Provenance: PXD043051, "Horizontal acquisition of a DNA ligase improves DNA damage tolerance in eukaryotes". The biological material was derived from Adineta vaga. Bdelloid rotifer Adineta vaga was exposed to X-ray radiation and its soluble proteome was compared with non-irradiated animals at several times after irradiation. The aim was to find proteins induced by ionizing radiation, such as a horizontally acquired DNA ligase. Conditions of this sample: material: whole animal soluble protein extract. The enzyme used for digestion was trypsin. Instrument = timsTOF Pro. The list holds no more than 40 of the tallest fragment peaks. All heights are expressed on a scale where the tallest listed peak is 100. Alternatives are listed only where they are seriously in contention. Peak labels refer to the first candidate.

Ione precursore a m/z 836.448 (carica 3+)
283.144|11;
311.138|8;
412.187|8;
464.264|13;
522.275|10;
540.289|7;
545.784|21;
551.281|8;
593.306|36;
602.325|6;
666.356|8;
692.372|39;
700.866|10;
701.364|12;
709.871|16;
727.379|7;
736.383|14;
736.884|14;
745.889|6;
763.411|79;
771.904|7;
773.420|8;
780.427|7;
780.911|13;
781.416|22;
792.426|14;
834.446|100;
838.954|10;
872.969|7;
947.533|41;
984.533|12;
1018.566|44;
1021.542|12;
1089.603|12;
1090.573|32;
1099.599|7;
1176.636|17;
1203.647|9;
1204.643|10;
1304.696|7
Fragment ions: 464.264 y_4, 593.306 y_5, 692.372 y_6, 763.411 y_7, 834.446 y_8, 947.533 y_9, 1018.566 y_10, 1089.603 y_11, 1176.636 y_12, 1304.696 y_13, 773.420 y_15++, 984.533 y_19++, 311.138 b_2, 412.187 b_3, 540.289 b_4, 1090.573 b_9, 545.784 b_9++, 1203.647 b_10, 602.325 b_10++, 666.356 b_11++, 709.871 b_12++, 780.911 b_14++, 872.969 b_16++, 522.275 b_4-H2O, 700.866 b_12-H2O++, 701.364 b_12-NH3++, 736.383 b_13-H2O++, 736.884 b_13-NH3++, 771.904 b_14-H2O++, 283.144 a_2, 551.281 internal PPLDQ, 781.416 b_14++ 13C, 1204.643 b_10 13C
Suggested sequence: YFTKPPLDQIQSAAIAAVEAAFR (very high, 99%)
Modified residues: none
Elemental formula: C116H179N29O33
Calculated mass: 2506.3220 Da
Explained intensity: 91%
Bonds covered: 15 of 22
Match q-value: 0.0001
Observed mass: 2506.322 Da